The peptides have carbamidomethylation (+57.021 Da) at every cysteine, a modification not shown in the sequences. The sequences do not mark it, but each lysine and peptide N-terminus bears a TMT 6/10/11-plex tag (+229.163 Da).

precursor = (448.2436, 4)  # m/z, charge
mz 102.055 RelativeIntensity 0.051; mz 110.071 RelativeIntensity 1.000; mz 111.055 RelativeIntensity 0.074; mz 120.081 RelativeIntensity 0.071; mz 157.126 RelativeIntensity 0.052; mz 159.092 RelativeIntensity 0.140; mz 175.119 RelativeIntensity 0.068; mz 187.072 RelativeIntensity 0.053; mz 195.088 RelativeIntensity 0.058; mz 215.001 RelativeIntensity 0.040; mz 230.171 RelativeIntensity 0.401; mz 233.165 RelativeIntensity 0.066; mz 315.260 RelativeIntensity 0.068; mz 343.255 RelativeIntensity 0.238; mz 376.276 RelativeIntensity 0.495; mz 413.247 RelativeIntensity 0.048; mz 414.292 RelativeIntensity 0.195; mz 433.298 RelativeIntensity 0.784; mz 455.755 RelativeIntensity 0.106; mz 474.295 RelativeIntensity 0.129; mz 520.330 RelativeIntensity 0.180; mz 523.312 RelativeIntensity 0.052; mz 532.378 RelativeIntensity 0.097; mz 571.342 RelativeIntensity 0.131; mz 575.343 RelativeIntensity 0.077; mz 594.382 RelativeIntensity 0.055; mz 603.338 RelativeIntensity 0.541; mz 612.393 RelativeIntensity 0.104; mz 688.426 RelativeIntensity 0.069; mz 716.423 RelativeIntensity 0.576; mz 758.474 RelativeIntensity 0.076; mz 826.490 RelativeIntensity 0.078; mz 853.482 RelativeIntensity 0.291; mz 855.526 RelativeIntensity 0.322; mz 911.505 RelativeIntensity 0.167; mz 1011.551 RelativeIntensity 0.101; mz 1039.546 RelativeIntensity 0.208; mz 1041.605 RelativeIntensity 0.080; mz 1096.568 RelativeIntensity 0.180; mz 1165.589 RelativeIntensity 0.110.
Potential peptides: {"LMELHGEGSSSGK": 0.99}
Molecular formula: C70[13C]8H130N18[15N]2O25S; Explained intensity: 75%; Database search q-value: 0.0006; Protein match: Small ribosomal subunit protein eS1 (RPS3A, P61247); Residues: 228-240; Organism: Homo sapiens; Observed mass: 1788.945 Da
Interpreted peaks: H immonium at 110.07 | y2 at 433.30 | b4 at 716.42 | b3 at 603.34 | y1 at 376.28 | cleaved tag at 230.17 | b5 at 853.48 | b1 at 343.26 | b7 at 1039.55 | y3 at 520.33 | b8 at 1096.57 | b2 at 474.30 | b9-H2O at 1165.59 | b6++ at 455.76 | a7 at 1011.55 | a3 at 575.34 | a4 at 688.43 | a1 at 315.26 | int HG at 195.09 | int GE at 187.07 | E immonium at 102.06

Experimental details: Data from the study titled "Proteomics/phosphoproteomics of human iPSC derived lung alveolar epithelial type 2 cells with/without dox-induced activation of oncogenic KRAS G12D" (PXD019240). The material is from Homo sapiens. Experimental condition: strain: iPSC line with NKX2-1 GFP and SFTPC tdTomato reporters; material: iPSC-derived alveolar epithelial type 2 cells; genotype: doxycycline-inducible KRAS G12D in AAVS1; extract: whole proteome; tmt mix: doxycycline vs vehicle. Digested with trypsin. Measured on Q Exactive HF-X. Peaks come from MaxQuant's processed lists, in which most multiply charged fragments are given as 1+.